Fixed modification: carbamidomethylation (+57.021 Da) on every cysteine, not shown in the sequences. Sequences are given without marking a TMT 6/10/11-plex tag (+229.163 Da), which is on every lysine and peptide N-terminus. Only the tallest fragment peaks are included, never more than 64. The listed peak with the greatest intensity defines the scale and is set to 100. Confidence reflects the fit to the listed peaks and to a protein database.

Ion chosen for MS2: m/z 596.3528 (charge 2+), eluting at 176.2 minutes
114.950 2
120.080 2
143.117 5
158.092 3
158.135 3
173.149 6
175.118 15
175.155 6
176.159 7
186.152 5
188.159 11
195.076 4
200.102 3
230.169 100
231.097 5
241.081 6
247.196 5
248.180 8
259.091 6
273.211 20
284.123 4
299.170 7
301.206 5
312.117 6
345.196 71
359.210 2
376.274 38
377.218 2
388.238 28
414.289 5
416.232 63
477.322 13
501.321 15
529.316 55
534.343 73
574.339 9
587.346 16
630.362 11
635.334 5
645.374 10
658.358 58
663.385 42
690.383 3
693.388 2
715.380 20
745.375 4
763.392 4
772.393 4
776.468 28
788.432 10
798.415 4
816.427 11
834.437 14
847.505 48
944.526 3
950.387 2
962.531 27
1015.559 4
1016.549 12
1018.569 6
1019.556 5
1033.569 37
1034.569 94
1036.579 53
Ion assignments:
230.169	cleaved tag
345.196	b1
376.274	y1
388.238	a2
416.232	b2
477.322	y2
501.321	a3
529.316	b3
534.343	y3
587.346	precursor-H2O++
630.362	a4
645.374	y4-H2O
658.358	b4
663.385	y4
715.380	b5
776.468	y5
788.432	a6
798.415	b6-H2O
816.427	b6
847.505	y6
Peptide call: DALEGTK
Probability: 0.99
Modified residues: only the fixed ones
Molecular formula: C46[13C]8H92N10[15N]2O17
Calculated monoisotopic mass: 1190.6912 Da
Share of listed intensity explained: 62%
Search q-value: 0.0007
Species: Chlamydomonas reinhardtii
Precursor neutral mass: 1190.691 Da
Order not fixed by the main ion series: none

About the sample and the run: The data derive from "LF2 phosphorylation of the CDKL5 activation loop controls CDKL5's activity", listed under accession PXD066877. The sample was obtained from Chlamydomonas reinhardtii. Conditions of this sample: method: TMT 6-plex, Q Exactive Plus. The peptides result from digestion with trypsin. Spectra were acquired by HCD fragmentation.